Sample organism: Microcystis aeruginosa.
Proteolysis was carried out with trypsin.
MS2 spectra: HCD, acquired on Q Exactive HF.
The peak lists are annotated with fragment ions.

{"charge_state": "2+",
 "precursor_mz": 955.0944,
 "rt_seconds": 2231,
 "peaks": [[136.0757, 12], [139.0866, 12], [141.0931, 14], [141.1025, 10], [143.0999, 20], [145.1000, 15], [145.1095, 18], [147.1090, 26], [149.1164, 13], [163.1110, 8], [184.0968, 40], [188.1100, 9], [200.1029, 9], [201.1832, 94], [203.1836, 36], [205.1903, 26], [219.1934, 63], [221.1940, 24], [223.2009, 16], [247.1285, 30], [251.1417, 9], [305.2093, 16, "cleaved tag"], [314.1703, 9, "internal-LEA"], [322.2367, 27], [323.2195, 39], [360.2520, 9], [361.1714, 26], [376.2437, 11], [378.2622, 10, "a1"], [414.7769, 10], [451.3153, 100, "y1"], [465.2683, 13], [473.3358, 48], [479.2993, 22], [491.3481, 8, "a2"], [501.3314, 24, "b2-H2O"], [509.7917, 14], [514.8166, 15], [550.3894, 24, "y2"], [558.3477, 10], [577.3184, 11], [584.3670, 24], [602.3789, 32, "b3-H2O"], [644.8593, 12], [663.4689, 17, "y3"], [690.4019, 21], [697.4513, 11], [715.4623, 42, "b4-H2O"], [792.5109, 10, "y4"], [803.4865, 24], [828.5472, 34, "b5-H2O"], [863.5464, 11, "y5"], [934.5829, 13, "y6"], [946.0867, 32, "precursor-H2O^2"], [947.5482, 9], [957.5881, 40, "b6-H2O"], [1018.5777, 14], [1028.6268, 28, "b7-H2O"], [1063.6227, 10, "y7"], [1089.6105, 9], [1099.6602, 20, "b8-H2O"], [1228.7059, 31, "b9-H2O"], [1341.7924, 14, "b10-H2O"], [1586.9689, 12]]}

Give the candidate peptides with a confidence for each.
* [iTRAQ8plex]-TLTLLEAAELVK[iTRAQ8plex] 99%